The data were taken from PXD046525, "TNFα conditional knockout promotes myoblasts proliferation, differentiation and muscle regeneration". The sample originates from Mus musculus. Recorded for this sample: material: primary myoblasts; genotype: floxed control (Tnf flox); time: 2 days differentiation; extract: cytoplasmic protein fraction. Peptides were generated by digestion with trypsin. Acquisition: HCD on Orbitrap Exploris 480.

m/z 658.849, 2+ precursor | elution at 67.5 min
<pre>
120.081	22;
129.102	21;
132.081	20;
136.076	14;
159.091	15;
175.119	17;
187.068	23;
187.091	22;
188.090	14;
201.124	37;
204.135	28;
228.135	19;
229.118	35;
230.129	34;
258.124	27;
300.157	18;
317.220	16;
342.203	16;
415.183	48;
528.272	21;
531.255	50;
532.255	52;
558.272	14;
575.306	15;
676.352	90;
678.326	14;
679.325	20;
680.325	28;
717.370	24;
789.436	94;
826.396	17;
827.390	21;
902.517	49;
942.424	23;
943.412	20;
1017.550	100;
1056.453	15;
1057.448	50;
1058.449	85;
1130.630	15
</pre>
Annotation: 204.135 is y2 +GK, 317.220 is y3 +I, 575.306 is y5 +EE, 676.352 is y6 +T, 789.436 is y7 +L, 902.517 is y8 +L, 1017.550 is y9 +D, 1130.630 is y10 +I, 300.157 is b3 +ADI, 415.183 is b4 +D, 528.272 is b5 +L, 129.102 is y1-H2O, 558.272 is y5-NH3, 201.124 is internal-DI-CO, 229.118 is internal-DI, 342.203 is internal-IDL
Ranking:
#1 ADIDLLTEEIGK 0.99
PTMs: none | Monoisotopic mass: 1315.6871 Da | Cleavages seen: 8 of 11 | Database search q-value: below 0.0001 | Order not shown by the fragments: A1-D2, G11-K12